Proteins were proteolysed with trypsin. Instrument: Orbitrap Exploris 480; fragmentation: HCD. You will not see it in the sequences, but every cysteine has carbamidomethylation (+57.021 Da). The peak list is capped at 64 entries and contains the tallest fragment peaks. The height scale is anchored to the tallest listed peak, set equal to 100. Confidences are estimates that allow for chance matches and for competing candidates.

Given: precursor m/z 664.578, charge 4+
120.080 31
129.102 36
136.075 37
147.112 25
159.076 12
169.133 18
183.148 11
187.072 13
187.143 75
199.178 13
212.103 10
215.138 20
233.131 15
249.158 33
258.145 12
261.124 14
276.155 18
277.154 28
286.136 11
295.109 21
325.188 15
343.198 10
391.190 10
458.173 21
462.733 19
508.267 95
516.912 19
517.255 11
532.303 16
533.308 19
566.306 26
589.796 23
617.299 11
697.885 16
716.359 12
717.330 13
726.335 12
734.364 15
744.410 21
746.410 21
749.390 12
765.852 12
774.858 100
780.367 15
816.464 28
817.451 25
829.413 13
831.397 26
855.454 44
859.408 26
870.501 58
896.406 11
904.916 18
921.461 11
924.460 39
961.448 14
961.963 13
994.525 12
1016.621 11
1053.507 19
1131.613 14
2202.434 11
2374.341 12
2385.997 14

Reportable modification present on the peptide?
Yes. Mods: oxidation on M9.

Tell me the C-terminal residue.
Lysine [K].

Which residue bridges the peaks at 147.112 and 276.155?
The spacing comes out at 129.043. That corresponds to glutamate (E), residue mass 129.043.

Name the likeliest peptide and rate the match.
1. TLGEFSVIM(ox)LPEDGYKPQDKDEK, 0.99

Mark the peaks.
120.080 → imm. F
129.102 → y1-H2O+
136.075 → imm. Y
147.112 → y1+
187.143 → a2+
212.103 → y5+++
215.138 → b2+
258.145 → y2-H2O+
276.155 → y2+
516.912 → y13+++
617.299 → b6-H2O+
716.359 → b7-H2O+
717.330 → y12-H2O++
726.335 → y12++
734.364 → b7+
765.852 → y13-H2O++
774.858 → y13++
831.397 → y14++
859.408 → y7+
896.406 → y15-NH3++
904.916 → y15++
961.448 → y16++